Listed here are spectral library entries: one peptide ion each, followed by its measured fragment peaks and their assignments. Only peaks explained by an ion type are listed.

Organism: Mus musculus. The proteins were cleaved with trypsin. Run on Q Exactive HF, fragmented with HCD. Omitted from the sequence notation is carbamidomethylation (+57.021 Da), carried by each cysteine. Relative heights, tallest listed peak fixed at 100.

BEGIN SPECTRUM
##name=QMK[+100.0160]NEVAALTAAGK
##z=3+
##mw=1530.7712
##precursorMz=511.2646
m/z	intensity	assignment
102.056	45	immonium E
115.087	24	internal AA-CO
129.102	98	y1-H2O
130.087	28	y1-NH3
143.081	22	internal AA
147.113	32	y1
204.134	77	y2
244.093	20	internal NE
275.171	87	y3
343.160	26	internal K[+100.0160]N
346.208	66	y4
366.154	32	b5++
447.256	100	y5
471.191	31	b3-NH3
472.201	38	internal K[+100.0160]NE
488.216	25	b3
560.340	59	y6
584.251	20	b4-H2O
602.261	22	b4
631.375	64	y7
702.415	85	y8
713.291	39	b5-H2O
714.278	53	b5-NH3
731.300	54	b5
END SPECTRUM
Assignment confidence: 0.99

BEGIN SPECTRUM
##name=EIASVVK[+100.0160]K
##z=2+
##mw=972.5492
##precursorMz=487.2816
m/z	intensity	assignment
102.055	7	a1
129.102	26	y1-H2O
130.086	17	y1-NH3
131.081	10	internal AS-CO
141.066	6	internal AS-H2O
147.113	25	y1
159.077	8	internal AS
159.113	11	internal SV-CO
187.107	6	internal SV
215.139	100	a2
225.123	14	b2-H2O
240.134	10	internal ASV-H2O
243.134	14	b2
258.145	6	internal ASV
296.161	7	b3-H2O
328.187	12	internal VK[+100.0160]
357.212	15	y6-H2O++
375.223	45	y2
383.194	6	b4-H2O
474.293	33	y3
573.361	14	y4
660.393	23	y5
731.428	27	y6
END SPECTRUM
Assignment confidence: 0.99